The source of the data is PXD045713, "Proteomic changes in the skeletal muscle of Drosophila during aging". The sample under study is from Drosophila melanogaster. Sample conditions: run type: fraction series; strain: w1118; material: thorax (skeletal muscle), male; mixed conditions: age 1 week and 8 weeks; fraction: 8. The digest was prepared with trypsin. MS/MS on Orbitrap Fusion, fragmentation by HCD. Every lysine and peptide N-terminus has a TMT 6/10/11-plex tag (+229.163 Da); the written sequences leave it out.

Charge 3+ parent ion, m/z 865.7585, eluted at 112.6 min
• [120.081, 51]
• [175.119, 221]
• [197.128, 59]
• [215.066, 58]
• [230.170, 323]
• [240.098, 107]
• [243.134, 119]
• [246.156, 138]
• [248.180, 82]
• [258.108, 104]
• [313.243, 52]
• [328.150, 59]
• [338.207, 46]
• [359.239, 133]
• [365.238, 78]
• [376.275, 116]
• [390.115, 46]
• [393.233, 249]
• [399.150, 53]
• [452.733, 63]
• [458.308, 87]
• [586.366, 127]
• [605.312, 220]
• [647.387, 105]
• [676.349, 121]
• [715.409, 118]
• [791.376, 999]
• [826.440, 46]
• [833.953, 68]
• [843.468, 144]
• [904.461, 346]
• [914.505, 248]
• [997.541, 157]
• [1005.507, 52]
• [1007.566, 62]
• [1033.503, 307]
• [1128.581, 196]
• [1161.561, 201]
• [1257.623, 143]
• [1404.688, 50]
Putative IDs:
1) YPDADLEQLEM(+15.99)MAQEQVLAR | 75%
2) YPDADLEQLEMM(+15.99)AQEQVLAR | 25%
Too few site-determining ions to place the modification firmly.
Taxon: Drosophila melanogaster
Peak assignments for the leading candidate:
y1	175.119
whole tag	230.170
internal EQ-H2O	240.098
internal LE	243.134
y2	246.156
internal EQ	258.108
y3	359.239
a1	365.238
b1	393.233
internal PDAD	399.150
y4	458.308
y5	586.366
b3	605.312
b4	676.349
y6	715.409
b5	791.376
y7-NH3	826.440
y7	843.468
b6	904.461
y8	914.505
a7	1005.507
b7	1033.503
y10-CH4SO	1128.581
b8	1161.561
b9-NH3	1257.623